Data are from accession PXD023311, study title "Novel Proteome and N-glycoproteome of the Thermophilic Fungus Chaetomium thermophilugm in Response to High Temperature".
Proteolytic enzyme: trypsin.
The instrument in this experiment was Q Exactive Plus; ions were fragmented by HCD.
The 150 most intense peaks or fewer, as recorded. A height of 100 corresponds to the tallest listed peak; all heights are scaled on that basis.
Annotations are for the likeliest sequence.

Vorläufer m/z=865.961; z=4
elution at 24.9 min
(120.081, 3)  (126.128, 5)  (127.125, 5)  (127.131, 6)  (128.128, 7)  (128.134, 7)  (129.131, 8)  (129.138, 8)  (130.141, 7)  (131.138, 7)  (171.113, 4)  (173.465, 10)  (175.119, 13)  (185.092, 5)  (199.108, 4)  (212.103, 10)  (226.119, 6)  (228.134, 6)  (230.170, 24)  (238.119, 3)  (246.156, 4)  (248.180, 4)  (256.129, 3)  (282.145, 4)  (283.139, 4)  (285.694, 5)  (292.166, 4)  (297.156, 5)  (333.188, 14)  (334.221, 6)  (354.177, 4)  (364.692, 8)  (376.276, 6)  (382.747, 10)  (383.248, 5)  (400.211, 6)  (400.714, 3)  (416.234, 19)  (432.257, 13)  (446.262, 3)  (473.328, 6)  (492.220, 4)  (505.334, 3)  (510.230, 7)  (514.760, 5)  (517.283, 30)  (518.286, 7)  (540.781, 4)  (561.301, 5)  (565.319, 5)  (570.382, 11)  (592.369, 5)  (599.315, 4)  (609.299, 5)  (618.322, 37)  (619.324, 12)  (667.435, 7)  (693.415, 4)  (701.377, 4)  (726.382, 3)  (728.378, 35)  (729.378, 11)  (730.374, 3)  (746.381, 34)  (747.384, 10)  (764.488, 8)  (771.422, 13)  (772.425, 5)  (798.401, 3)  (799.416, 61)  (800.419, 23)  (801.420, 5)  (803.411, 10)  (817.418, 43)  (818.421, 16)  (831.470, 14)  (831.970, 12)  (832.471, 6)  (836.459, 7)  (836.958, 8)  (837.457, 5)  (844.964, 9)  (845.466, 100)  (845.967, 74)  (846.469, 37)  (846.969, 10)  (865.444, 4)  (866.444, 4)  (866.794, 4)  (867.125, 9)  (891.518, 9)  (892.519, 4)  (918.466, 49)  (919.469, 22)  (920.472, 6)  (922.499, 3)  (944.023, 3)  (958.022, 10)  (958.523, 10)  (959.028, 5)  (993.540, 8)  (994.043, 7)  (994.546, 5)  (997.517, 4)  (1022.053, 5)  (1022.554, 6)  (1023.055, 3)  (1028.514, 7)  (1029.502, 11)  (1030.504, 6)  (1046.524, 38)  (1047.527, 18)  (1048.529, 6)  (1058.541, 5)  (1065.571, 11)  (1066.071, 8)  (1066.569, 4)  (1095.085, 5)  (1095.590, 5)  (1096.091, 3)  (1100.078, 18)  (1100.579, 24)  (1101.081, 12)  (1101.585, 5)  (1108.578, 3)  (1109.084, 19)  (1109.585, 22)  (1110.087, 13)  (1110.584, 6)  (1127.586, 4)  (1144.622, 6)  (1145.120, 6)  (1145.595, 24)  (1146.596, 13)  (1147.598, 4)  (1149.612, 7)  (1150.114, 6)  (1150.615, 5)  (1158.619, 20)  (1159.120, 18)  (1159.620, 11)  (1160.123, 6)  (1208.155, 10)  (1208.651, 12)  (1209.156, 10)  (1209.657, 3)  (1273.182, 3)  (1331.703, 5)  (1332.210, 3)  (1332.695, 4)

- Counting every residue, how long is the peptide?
  Length: 31 residues.

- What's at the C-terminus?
  Arginine [R].

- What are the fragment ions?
  175.119: y1, 246.156: y2, 333.188: y3, 432.257: y4, 561.301: y5, 618.322: y6, 746.381: y7, 817.418: y8, 918.466: y9, 1046.524: y10, 1145.595: y11, 1331.703: y13, 416.234: b2, 517.283: b3, 728.378: b5, 799.416: b6, 997.517: b8, 845.466: b12(2+), 922.499: b14(2+), 958.022: b15(2+), 993.540: b16(2+), 1022.053: b17(2+), 1065.571: b18(2+), 1109.084: b19(2+), 1158.619: b20(2+), 1208.155: b21(2+), 364.692: y7-H2O(2+), 400.211: y8-H2O(2+), 1028.514: y10-H2O, 1029.502: y10-NH3, 514.760: y10-H2O(2+), 1127.586: y11-H2O, 836.459: b12-H2O(2+), 836.958: b12-NH3(2+), 1100.078: b19-H2O(2+), 1149.612: b20-H2O(2+), 771.422: a6, 171.113: int(TP-CO), 199.108: int(TP), 212.103: int(PN), 226.119: int(PGA), 228.134: int(VQ), 283.139: int(PNA), 297.156: int(PGAA), 354.177: int(PGAAG), 505.334: int(FK[TMT6plex]), 592.369: int(SFK[TMT6plex]), 693.415: int(TSFK[TMT6plex]), 891.518: int(PTTSFK[TMT6plex]), 120.081: imm F, 230.170: intact tag, 126.128: tag reporter, 127.125: tag reporter, 127.131: tag reporter, 128.128: tag reporter, 128.134: tag reporter, 129.131: tag reporter, 129.138: tag reporter, 130.141: tag reporter, 131.138: tag reporter, 400.714: y8-H2O(2+) isotope, 518.286: b3 isotope, 619.324: y6 isotope, 729.378: b5 isotope, 747.384: y7 isotope, 772.425: a6 isotope, 800.419: b6 isotope, 801.420: b6 2nd isotope, 818.421: y8 isotope, 837.457: b12-NH3(2+) isotope, 845.967: b12(2+) isotope, 846.469: b12(2+) 2nd isotope, 846.969: b12(2+) 3rd isotope, 892.519: int(PTTSFK[TMT6plex]) isotope, 919.469: y9 isotope, 920.472: y9 2nd isotope, 958.523: b15(2+) isotope, 959.028: b15(2+) 2nd isotope, 994.043: b16(2+) isotope, 994.546: b16(2+) 2nd isotope, 1022.554: b17(2+) isotope, 1023.055: b17(2+) 2nd isotope, 1030.504: y10-NH3 isotope, 1047.527: y10 isotope, 1048.529: y10 2nd isotope, 1066.071: b18(2+) isotope, 1066.569: b18(2+) 2nd isotope, 1100.579: b19-H2O(2+) isotope, 1101.081: b19-H2O(2+) 2nd isotope, 1101.585: b19-H2O(2+) 3rd isotope, 1109.585: b19(2+) isotope, 1110.087: b19(2+) 2nd isotope, 1110.584: b19(2+) 3rd isotope, 1146.596: y11 isotope, 1147.598: y11 2nd isotope, 1150.114: b20-H2O(2+) isotope, 1150.615: b20-H2O(2+) 2nd isotope, 1159.120: b20(2+) isotope, 1159.620: b20(2+) 2nd isotope, 1160.123: b20(2+) 3rd isotope, 1208.651: b21(2+) isotope, 1209.156: b21(2+) 2nd isotope, 1209.657: b21(2+) 3rd isotope, 1332.695: y13 isotope

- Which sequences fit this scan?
  [TMT6plex]-ADTPNAPTTSFK[TMT6plex]PGAAGSSVVQTAQGEVSAR
Conf.: 99%